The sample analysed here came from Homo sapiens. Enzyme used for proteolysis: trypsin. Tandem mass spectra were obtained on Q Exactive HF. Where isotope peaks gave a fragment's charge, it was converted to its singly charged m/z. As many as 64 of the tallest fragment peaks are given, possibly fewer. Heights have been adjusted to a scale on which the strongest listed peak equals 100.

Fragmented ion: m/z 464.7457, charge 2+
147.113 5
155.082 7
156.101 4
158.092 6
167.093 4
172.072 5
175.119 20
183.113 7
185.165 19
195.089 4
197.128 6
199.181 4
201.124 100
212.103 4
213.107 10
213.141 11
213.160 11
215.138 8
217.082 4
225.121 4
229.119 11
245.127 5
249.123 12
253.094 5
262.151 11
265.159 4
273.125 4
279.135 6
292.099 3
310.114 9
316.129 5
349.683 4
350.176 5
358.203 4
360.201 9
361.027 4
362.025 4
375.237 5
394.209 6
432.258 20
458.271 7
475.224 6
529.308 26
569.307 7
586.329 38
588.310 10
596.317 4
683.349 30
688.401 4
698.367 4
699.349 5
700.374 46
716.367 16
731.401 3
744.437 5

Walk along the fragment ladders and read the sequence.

Charge 2+ and m/z 464.7457 put the neutral mass of the precursor at 927.477 Da.

Reading the y ions from the C-terminus, with water plus a proton (19.018) as the start:
y1 175.119: +156.101 = R
y2 262.151: +87.032 = S
y3 375.237: +113.086 = L/I
y4 432.258: +57.021 = G
y5 529.308: +97.050 = P
y6 586.329: +57.021 = G
y7 700.374: +114.045 = N
Mass difference, last y ion to MH+: 228.11 = possibly D + L/I, or E + V, or M + P

Combined: <228.11>NGPGLSR. These steps give only the mass of each gap. Each L may be isoleucine.

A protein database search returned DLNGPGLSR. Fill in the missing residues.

228.11: DL, 228.111 by calculation
Whole peptide: calculated 927.477 Da, measured 927.477.

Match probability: 99%
Assigned peaks: 201.124 (a2), 700.374 (y7), 586.329 (y6), 683.349 (y7-NH3), 529.308 (y5), 175.119 (y1), 432.258 (y4), 229.119 (b2), 262.151 (y2), 155.082 (internal-GP), 569.307 (y6-NH3), 158.092 (y1-NH3), 245.127 (y2-NH3), 172.072 (internal-NG), 375.237 (y3), 212.103 (internal-GPG), 265.159 (y5++)